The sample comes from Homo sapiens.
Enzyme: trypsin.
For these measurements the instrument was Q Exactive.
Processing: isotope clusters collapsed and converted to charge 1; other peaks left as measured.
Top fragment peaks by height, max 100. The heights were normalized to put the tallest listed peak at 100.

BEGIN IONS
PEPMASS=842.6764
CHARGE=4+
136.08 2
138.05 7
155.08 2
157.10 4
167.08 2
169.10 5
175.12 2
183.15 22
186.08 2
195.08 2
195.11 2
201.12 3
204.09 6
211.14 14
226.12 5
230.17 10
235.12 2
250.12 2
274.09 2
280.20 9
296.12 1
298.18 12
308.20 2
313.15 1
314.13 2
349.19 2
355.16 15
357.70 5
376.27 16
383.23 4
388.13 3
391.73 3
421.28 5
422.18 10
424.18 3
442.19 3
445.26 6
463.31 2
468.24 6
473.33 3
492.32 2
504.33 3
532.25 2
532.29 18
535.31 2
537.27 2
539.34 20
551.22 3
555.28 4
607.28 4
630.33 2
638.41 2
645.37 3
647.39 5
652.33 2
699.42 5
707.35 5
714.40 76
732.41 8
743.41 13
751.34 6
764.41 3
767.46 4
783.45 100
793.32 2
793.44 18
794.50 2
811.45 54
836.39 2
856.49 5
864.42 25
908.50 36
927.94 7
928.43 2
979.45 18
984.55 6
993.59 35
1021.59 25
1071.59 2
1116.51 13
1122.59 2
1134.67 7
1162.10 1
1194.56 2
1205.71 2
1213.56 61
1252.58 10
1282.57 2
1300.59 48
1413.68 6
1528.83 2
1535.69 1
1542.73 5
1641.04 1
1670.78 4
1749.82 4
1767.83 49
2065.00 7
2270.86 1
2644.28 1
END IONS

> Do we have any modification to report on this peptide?
Yes. Present: a TMT 6/10/11-plex tag on the N-terminus, phosphorylation on S6 and carbamidomethylation on C29.

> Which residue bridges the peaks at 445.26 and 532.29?
Between the peaks lies a gap of 87.03, matching serine (S), for which the residue mass is 87.03.

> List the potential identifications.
{"(tmt)-ASGSLS(ph)PPILAPLSPGAEISPHDLSLESC(cam)R": "near certain"}

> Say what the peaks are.
int. PG = 155.08 | int. AP = 169.10 | y(1) = 175.12 | int. PI-CO = 183.15 | int. PP = 195.11 | int. SL = 201.12 | int. PI = 211.14 | int. PGA = 226.12 | tag ion = 230.17 | int. PH = 235.12 | int. PLS = 298.18 | int. PPI = 308.20 | int. SPGA = 313.15 | int. PGAE = 355.16 | int. PPIL = 421.28 | y(3) = 422.18 | b(3) = 445.26 | int. PGAEI = 468.24 | int. PPILA = 492.32 | b(4) = 532.29 | y(4) = 551.22 | int. PGAEIS = 555.28 | y(10)++ = 607.28 | b(5) = 645.37 | b(6)-H3PO4 = 714.40 | y(6) = 751.34 | b(7)-H3PO4 = 811.45 | y(7) = 864.42 | b(8)-H3PO4 = 908.50 | y(17)++ = 927.94 | y(8) = 979.45 | b(9)-H3PO4 = 1021.59 | y(9) = 1116.51 | b(10)-H3PO4 = 1134.67 | b(11)-H3PO4 = 1205.71 | y(10) = 1213.56 | y(11) = 1300.59 | y(12) = 1413.68 | y(15) = 1670.78 | y(16)-H2O = 1749.82 | y(16) = 1767.83 | y(19) = 2065.00